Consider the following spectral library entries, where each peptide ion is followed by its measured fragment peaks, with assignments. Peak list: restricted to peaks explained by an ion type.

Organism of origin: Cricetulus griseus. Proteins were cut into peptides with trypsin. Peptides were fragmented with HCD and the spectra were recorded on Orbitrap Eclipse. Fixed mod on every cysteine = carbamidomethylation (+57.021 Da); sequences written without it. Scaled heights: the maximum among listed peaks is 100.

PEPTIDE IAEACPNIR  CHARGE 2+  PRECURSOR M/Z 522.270
133.042 12 imm C(cam)
157.133 63 a2+
173.091 11 internal AE-CO
175.119 30 y1+
185.128 62 b2+
201.086 17 internal AE
314.170 11 b3+
330.168 12 y5++
482.273 8 y4-NH3+
499.299 71 y4+
659.327 47 y5+
730.364 69 y6+
841.390 8 y7-H2O+
859.407 100 y7+
930.444 76 y8+
How sure: very strong, 99%

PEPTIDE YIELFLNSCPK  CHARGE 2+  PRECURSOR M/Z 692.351
147.113 12 y1+
215.140 8 internal IE-CO
226.156 6 y2-H2O+
228.134 9 internal LN
243.133 10 internal IE
244.165 35 y2+
249.159 100 a2+
277.153 34 b2+
404.196 7 y3+
406.196 26 b3+
491.224 9 y4+
605.268 23 y5+
718.351 32 y6+
865.421 38 y7+
978.508 28 y8+
1089.535 7 y9-H2O+
1107.544 54 y9+
How sure: very strong, 99%